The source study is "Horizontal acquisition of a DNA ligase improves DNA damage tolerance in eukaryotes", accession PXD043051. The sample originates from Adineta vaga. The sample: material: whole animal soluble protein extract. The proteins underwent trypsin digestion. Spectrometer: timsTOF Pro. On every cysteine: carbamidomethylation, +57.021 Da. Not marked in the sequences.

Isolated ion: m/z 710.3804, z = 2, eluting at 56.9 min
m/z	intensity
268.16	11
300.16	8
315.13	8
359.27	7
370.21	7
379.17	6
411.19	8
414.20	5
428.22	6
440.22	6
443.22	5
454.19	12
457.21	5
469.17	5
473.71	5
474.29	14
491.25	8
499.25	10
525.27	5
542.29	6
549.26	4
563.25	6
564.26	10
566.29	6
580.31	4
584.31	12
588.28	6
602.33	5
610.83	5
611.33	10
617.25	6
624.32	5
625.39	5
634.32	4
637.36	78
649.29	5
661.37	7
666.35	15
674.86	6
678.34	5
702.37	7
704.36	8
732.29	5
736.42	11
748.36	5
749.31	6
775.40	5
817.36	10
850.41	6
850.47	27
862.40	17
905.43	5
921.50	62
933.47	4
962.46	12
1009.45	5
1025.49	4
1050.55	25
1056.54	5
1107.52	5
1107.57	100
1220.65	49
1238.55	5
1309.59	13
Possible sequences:
- AQIGEANVYDLVK (very high, 99%)
Mods: none
Explained intensity: 57%
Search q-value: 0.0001
Precursor neutral mass: 1418.746 Da
Stretches of unproven order: L11-K13
Fragment assignments: y10 (1107.57), y5 (637.36), y8 (921.50), y11 (1220.65), y7 (850.47), y9 (1050.55), y4 (474.29), y6 (736.42), b5 (499.25), int(IGE) (300.16), int(EAN) (315.13), int(VYDL) (491.25), y3 (359.27), y12(2+) (674.86), int(QIGE) (428.22), y11(2+) (610.83), int(EANV) (414.20)